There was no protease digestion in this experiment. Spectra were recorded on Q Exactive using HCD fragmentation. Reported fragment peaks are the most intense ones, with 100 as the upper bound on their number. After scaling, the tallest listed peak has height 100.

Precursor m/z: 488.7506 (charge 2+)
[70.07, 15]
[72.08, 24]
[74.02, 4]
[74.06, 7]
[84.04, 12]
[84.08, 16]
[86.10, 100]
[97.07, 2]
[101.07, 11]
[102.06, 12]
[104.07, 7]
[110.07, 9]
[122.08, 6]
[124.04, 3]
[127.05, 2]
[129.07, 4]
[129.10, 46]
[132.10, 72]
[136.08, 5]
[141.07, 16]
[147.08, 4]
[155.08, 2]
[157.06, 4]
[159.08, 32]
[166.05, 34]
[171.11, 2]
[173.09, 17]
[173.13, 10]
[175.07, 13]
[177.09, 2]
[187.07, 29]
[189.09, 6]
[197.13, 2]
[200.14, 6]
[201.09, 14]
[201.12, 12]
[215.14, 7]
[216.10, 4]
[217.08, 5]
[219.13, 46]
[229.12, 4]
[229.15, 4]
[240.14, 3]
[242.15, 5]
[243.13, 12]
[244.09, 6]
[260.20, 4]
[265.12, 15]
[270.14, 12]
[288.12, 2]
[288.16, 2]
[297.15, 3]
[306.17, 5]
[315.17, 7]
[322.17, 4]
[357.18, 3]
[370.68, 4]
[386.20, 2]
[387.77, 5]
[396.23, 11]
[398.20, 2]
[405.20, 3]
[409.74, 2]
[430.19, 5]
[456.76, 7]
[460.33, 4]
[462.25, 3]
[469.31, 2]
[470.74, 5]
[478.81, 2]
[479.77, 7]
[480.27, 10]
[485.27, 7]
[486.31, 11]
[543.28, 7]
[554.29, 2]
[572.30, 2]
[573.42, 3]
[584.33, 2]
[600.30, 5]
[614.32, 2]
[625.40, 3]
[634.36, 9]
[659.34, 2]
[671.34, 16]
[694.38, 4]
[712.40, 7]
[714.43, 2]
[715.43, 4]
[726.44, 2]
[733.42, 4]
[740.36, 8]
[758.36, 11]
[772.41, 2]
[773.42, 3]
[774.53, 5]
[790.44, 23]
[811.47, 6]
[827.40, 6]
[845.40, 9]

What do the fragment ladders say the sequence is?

The precursor appears at m/z 488.7506 with charge 2+; its neutral mass is 975.487 Da.

The y ions, taken from the C-terminus, build up from water plus a proton (19.018):
y1 132.10: +113.08 = L/I
y2 219.13: +87.03 = S
y3 306.17: +87.04 = S
Remaining mass between the last y ion and MH+: 670.32 = an unassigned stretch

From a start of one proton (1.007), the b ions read from the N-terminal end:
b? 187.07: +186.06 = a gap that could be W, or A + D, or E + G
b? 315.17: +128.10 = K
b? 430.19: +115.02 = D
b? 543.28: +113.09 = L/I
b? 600.30: +57.02 = G
b? 671.34: +71.04 = A
b? 758.36: +87.02 = S
b? 845.40: +87.04 = S
What remains between the final b ion and the whole peptide (MH+, less water)? 113.08 = L/I

From these steps alone: [186.06]KDLGASSL. Any L could be I.

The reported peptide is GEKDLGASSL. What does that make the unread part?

The gap of 186.06 is GE, calculated 186.064.
Peptide mass: 975.487 Da (calculated).

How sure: 99%
Peak assignments: 86.10: imm(L/I); 132.10: y1; 219.13: y2; 159.08: a2; 187.07: b2; 84.08: imm(K-NH3); 671.34: b7; 175.07: int. SS; 201.12: y2-H2O; 84.04: imm(E-H2O); 102.06: imm(E); 758.36: b8; 101.07: int. GA-CO; 845.40: b9; 740.36: b8-H2O; 543.28: b5; 315.17: b3; 827.40: b9-H2O; 242.15: int. LGA; 306.17: y3; 600.30: b6; 430.19: b4; 216.10: int. GAS; 129.07: int. GA; 370.68: b8-H2O++; 147.08: int. SS-CO; 157.06: int. SS-H2O; 229.12: int. DL; 357.18: int. DLGA; 297.15: b3-H2O; 572.30: a6; 288.16: y3-H2O; 171.11: int. LG; 772.41: y8-H2O
Likely also present: GEGVKLQVM[Oxidation], charge 2, m/z 488.76; its peaks: 166.05: y1; 244.09: b3; 265.12: y2; 634.36: y5; 712.40: b7; 733.42: y6; 811.47: b8